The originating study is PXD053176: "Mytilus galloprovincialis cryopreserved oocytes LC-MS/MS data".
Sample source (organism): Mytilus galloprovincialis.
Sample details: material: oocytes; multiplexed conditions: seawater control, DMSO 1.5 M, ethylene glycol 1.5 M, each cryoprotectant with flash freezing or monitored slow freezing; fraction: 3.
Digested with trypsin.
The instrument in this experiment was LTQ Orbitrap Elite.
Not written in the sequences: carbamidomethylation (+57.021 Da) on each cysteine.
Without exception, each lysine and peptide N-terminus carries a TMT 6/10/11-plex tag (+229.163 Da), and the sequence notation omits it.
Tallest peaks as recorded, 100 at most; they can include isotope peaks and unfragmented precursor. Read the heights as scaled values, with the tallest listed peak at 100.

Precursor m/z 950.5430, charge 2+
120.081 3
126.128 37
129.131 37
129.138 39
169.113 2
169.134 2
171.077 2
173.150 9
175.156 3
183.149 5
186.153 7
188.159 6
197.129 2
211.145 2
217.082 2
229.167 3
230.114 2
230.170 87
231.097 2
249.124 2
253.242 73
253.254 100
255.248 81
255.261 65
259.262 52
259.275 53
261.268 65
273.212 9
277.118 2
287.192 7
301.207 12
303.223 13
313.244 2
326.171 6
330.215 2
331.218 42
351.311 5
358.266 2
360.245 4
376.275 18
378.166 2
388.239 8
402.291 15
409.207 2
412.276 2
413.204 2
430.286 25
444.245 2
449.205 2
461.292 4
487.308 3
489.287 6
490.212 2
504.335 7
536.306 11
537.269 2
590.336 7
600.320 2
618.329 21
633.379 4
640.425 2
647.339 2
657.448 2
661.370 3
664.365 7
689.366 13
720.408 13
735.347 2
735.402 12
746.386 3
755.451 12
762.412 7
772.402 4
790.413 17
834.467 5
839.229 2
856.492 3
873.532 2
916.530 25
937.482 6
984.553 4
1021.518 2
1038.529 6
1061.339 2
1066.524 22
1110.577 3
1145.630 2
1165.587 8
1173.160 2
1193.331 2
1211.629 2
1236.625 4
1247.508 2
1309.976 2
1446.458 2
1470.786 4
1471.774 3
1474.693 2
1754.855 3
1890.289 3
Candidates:
1. TVPLDTQPVSEQK	firm
Mods: only the fixed ones; Formula: C78[13C]8H144N18[15N]2O27; Calculated monoisotopic mass: 1899.0719 Da; Matched intensity: 33%; Backbone bonds with an ion: 10 of 12; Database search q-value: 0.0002; Protein's organism: Mytilus galloprovincialis; Measured neutral mass: 1899.071 Da; Order taken from the database: P3-L4, P8-V9
Peak assignments: reporter (126.128), reporter (129.131), reporter (129.138), cleaved tag (230.170), a_1 (303.223), b_1 (331.218), y_1-H2O (358.266), y_1 (376.275), a_2 (402.291), b_2-H2O (412.276), b_2 (430.286), y_2-NH3 (487.308), y_2 (504.335), y_3 (633.379), b_4 (640.425), y_4 (720.408), b_5 (755.451), b_6 (856.492), y_6 (916.530), b_7 (984.553), y_8 (1145.630), y_11 (1470.786)